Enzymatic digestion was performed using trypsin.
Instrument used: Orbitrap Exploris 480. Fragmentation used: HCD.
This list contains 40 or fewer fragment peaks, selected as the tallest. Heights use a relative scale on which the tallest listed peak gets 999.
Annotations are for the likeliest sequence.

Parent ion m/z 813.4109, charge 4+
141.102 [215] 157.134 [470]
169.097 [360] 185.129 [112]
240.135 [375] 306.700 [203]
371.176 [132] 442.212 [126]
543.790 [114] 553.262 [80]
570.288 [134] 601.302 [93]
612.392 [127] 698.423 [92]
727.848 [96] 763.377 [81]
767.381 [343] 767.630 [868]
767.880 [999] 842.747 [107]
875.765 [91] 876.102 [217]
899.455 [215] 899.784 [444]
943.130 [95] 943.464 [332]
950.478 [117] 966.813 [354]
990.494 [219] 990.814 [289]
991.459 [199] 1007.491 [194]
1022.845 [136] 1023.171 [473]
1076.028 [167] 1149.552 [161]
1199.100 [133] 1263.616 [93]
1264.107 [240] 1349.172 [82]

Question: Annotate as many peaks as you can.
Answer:
m/z 612.392: y5
m/z 306.700: y5^2
m/z 543.790: y9^2
m/z 601.302: y10^2 +D
m/z 950.478: y16^2
m/z 1007.491: y17^2 +N
m/z 1076.028: y18^2 +H
m/z 1149.552: y19^2 +F
m/z 1199.100: y20^2 +V
m/z 1263.616: y21^2 +E
m/z 842.747: y21^3
m/z 875.765: y22^3 +V
m/z 943.130: y24^3 +MA
m/z 966.813: y25^3 +A
m/z 990.494: y26^3 +A
m/z 1022.845: y27^3 +P
m/z 767.381: y27^4
m/z 185.129: b2 +AI
m/z 899.455: b17^2
m/z 767.880: y13-H2O^2
m/z 157.134: a2
m/z 141.102: PA-CO internal
m/z 169.097: PA internal
m/z 240.135: PAA internal
m/z 371.176: PAAM internal
m/z 442.212: PAAMA internal
m/z 767.630: y27^4 isotope
m/z 876.102: y22^3 isotope
m/z 1023.171: y27^3 isotope
m/z 1264.107: y21^2 isotope

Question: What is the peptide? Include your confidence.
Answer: {"AIPAAMAVEVFHNFSLVHDDIMDDAPLRR": 0.99}